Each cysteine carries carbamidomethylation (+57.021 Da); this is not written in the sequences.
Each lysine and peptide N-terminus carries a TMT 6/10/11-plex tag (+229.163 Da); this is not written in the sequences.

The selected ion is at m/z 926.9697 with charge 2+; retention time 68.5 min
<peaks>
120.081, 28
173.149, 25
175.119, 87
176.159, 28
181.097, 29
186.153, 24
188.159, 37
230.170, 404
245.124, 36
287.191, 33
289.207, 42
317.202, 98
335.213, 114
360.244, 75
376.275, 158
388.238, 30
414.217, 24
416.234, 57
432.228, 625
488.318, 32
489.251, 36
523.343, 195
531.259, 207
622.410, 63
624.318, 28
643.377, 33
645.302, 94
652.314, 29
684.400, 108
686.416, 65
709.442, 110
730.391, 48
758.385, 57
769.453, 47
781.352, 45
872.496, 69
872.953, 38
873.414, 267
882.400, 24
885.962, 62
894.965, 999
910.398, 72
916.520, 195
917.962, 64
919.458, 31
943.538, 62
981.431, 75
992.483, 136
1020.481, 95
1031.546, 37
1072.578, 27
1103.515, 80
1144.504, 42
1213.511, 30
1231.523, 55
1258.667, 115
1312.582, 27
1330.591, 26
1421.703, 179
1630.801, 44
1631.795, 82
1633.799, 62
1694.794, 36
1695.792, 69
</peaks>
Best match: GEDNIDFM(ox)PTILSR
Posterior probability: 0.99
Modifications: oxidation on M8
Formula: C77[13C]4H130N19[15N]O27S
Precursor mass error: +0.5 ppm
Bonds covered: 10 of 13
Measured neutral mass: 1851.925 Da
Order not fixed by the main ion series: P9-T10, I11-S13
Interpreted peaks:
175.119  y_1
488.318  y_4
686.416  y_6
287.191  b_1
416.234  b_2
531.259  b_3
645.302  b_4
758.385  b_5
873.414  b_6
1020.481  b_7
245.124  y_2-NH3
769.453  y_7-CH4SO
916.520  y_8-CH4SO
1031.546  y_9-CH4SO
1103.515  b_8-CH4SO
388.238  a_2
730.391  a_5
992.483  a_7
894.965  prec-CH4SO++
917.962  prec-H2O++
120.081  immonium F
230.170  whole tag

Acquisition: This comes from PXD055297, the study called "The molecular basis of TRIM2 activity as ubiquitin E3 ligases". Species listed for the study: Homo sapiens and Mus musculus. Sample details: method: TMT isobaric labelling, high pH reversed-phase fractionation, nanoLC-MS/MS DDA; fraction: fraction 10. Digest: trypsin. The peptide ions were fragmented by HCD.